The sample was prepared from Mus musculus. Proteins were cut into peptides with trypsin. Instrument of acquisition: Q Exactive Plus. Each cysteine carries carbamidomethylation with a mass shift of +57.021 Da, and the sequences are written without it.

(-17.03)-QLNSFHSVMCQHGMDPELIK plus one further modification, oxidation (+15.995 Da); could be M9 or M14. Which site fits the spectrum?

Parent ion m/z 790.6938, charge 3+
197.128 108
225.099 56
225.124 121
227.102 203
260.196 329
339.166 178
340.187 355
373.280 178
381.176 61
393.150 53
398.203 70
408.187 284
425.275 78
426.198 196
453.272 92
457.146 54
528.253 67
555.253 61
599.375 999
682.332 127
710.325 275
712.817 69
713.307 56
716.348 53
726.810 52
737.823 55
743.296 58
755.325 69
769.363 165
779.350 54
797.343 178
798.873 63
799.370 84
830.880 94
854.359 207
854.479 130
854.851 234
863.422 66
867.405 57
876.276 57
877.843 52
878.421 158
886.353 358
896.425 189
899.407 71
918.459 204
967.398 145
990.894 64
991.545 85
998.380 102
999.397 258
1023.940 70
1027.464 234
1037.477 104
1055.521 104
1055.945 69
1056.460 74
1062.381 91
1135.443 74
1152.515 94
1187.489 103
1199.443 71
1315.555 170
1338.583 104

Ion(s) y8 at 918.459, b9 at 1027.464 and b11 at 1315.555: match for M14, no match for M9. Modification site M14, peptide (-17.03)-QLNSFHSVMCQHGM(+15.99)DPELIK.

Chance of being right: 0.99
Fragment ions:
197.13: a2
225.10: internal HS
225.12: b2
227.10: internal PE
260.20: y2
339.17: b3
340.19: internal PEL
373.28: y3
398.20: a4
408.19: b4-H2O
426.20: b4
453.27: internal PELI
457.15: internal HGM(+15.99)D
555.25: b5-H2O
599.38: y5
682.33: a6
710.33: b6
726.81: b12 2+
737.82: y12 2+
755.33: b13 2+
769.36: prec-CH4SO 3+
779.35: b7-H2O
798.87: y14-CH4SO 2+
799.37: y14-CH4SO 2+ iso1
830.88: y14 2+
867.41: y15-CH4SO 2+
877.84: b15-NH3 2+
878.42: b8-H2O
886.35: b15 2+
896.43: b8
899.41: y15 2+
918.46: y8
990.89: b17-NH3 2+
999.40: b17 2+
1027.46: b9
1055.52: y9
1055.95: b18 2+
1187.49: b10
1315.56: b11